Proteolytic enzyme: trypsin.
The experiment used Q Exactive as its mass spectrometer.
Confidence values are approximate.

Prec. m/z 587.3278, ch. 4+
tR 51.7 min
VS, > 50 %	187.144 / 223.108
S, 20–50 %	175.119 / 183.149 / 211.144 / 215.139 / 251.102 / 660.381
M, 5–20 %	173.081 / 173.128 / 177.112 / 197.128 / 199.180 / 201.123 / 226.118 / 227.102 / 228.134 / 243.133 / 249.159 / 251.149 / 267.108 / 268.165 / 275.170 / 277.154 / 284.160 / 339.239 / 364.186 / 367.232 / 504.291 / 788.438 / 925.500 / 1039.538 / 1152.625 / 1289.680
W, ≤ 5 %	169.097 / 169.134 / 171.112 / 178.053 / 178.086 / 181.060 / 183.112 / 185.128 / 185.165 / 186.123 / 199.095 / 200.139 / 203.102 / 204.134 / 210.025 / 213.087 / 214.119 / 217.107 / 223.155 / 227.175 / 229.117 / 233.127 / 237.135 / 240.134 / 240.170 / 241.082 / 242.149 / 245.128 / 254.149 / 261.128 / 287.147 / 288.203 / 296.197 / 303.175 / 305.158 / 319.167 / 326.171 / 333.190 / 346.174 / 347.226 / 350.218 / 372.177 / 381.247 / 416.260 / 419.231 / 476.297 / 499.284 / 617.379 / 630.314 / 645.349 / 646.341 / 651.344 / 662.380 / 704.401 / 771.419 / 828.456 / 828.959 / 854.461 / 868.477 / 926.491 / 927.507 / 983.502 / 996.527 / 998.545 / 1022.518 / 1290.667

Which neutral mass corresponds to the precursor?
A neutral mass of 2345.282 Da follows from (m/z − 1.00728) × 4.

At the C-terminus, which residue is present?
R = arginine.

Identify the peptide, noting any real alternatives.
{"TLSYLLPGIVHINHQPFLQR": "90%"}

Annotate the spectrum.
175.119 y1; 187.144 a2; 197.128 b2-H2O; 215.139 b2; 268.165 int. LPG; 284.160 b3-H2O; 303.175 y2; 346.174 int. LSY-H2O; 350.218 int. IVH; 364.186 int. LSY; 367.232 int. PGIV; 381.247 int. LLPG; 416.260 y3; 504.291 int. PGIVH; 617.379 int. PGIVHI; 645.349 y10++; 660.381 y5; 771.419 y6-NH3; 788.438 y6; 828.456 y14++; 828.959 y14++ isotope; 925.500 y7; 1022.518 y8-NH3; 1039.538 y8; 1152.625 y9; 1289.680 y10

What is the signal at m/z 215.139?
The ion b2 accounts for m/z 215.139: the first 2 residues (TL), charge 1+.

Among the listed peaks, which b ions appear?
b2.